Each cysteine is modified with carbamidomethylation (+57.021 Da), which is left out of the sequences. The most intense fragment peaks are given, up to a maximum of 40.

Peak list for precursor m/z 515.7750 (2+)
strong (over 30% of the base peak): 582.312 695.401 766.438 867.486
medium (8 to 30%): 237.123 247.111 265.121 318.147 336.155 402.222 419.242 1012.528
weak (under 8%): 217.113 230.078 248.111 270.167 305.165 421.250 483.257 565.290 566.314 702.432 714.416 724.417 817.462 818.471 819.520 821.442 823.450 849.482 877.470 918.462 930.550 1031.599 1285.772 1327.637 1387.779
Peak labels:
* 419.24 = y3 +PFR
* 582.31 = y4 +Y
* 695.40 = y5 +L
* 766.44 = y6 +A
* 867.49 = y7 +T
* 265.12 = b2 +YT
* 336.16 = b3 +A
* 305.17 = y2-NH3
* 402.22 = y3-NH3
* 565.29 = y4-NH3
* 849.48 = y7-H2O
* 247.11 = b2-H2O
* 318.15 = b3-H2O
* 237.12 = a2
Possible peptides: {"YTALYPFR": "confident"}
Elemental formula: C51H71N11O12
Precursor error: +6.9 ppm
Bond coverage: 5 of 7
Precursor neutral mass: 1029.535 Da
Order not fixed by the main ion series: P6-R8

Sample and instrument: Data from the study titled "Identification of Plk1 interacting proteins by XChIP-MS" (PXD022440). Sample origin: Xenopus laevis. The study asks which chromatin-bound and nuclear proteins interact with Polo-like kinase 1 during unperturbed DNA replication in Xenopus egg extracts. Sperm nuclei replicated in extract for 15 or 60 minutes were cross-linked, their chromatin was sheared, and it was immunoprecipitated with anti-Plk1 or pre-immune control serum before shotgun proteomics. Sample details: material: chromatin immunoprecipitate from sperm nuclei replicated in egg extract; extract: formaldehyde cross-linked chromatin immunoprecipitation, in-gel tryptic digest. Digestion enzyme: trypsin. Measured on TripleTOF 4600.